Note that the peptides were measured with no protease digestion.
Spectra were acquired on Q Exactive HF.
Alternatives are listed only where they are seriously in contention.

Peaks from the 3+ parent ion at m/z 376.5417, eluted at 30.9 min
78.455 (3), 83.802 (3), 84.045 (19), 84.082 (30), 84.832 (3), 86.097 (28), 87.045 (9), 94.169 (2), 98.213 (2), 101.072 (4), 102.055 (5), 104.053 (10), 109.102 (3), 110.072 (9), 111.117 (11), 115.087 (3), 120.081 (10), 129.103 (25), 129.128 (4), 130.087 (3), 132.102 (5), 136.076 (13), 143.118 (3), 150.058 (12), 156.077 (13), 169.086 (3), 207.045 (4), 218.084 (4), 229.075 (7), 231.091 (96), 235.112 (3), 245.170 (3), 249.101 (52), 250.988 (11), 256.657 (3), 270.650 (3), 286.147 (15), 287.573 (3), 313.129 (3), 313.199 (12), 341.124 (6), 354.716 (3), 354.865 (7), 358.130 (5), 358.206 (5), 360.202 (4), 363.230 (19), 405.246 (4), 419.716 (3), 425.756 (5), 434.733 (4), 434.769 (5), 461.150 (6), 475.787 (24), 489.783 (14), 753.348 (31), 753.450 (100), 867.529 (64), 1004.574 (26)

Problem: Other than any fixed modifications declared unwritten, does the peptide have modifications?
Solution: No modification to report.

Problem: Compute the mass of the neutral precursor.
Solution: Using (m/z − 1.00728) × 3, the mass is 1126.603 Da.

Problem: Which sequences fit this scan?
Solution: ARQRIQPQM
Reliability: 0.99
Runners-up: -

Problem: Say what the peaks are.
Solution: immonium Q-NH3 = 84.045, immonium L/I = 86.097, immonium Q = 101.072, immonium M = 104.053, y1 = 150.058, b4++ = 256.657, b5++ = 313.199, b7++ = 425.756, b8++ = 489.783, b6 = 753.450

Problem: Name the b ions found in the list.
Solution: b4, b5, b6, b7 and b8.

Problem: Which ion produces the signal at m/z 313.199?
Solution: m/z 313.199 corresponds to b5++, i.e. the first 5 residues (ARQRI), charge 2+.

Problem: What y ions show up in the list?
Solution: y1.

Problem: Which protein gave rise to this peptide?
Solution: Ketosamine-3-kinase (FN3KRP, Q9HA64), residues 169 to 177.